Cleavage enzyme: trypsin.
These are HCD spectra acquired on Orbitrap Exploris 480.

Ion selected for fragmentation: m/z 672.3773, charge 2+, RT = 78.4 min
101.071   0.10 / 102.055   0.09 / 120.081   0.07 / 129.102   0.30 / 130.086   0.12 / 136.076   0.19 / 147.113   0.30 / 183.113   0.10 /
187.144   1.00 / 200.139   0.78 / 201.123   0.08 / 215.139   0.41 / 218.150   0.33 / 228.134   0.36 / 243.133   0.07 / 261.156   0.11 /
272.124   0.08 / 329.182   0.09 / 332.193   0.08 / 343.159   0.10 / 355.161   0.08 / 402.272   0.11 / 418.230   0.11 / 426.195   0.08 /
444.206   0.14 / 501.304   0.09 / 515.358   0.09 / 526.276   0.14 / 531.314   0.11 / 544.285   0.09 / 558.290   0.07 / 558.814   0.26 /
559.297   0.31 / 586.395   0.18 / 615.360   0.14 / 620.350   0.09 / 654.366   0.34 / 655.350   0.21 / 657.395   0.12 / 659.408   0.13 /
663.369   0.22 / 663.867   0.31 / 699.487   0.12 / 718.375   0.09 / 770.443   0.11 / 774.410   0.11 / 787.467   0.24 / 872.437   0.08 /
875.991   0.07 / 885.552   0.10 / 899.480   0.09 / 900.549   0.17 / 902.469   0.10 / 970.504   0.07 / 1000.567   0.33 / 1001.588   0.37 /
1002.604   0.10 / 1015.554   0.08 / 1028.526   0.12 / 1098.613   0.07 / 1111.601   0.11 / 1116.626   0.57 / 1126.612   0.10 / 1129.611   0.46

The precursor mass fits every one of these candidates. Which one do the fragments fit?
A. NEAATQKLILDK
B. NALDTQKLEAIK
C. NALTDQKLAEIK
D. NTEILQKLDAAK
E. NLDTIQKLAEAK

Best fit: E
Matched b and y ions stand at 2 for A, 2 for B, 2 for C, 4 for D and 15 for E.

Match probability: 0.99
Labelled peaks:
147.11  y1
218.15  y2
418.23  y4
531.31  y5
659.41  y6
787.47  y7
900.55  y8
501.30  y9++
1116.63  y10
558.81  y10++
615.36  y11++
228.13  b2
343.16  b3
444.21  b4
1126.61  b10
129.10  y1-H2O
130.09  y1-NH3
201.12  y2-NH3
329.18  y3-H2O
770.44  y7-NH3
1098.61  y10-H2O
426.20  b4-H2O
200.14  a2
663.37  precursor-H2O++
663.87  precursor-NH3++
187.14  internal-TI-CO
215.14  internal-TI
272.12  internal-AEA
101.07  immonium Q
102.06  immonium E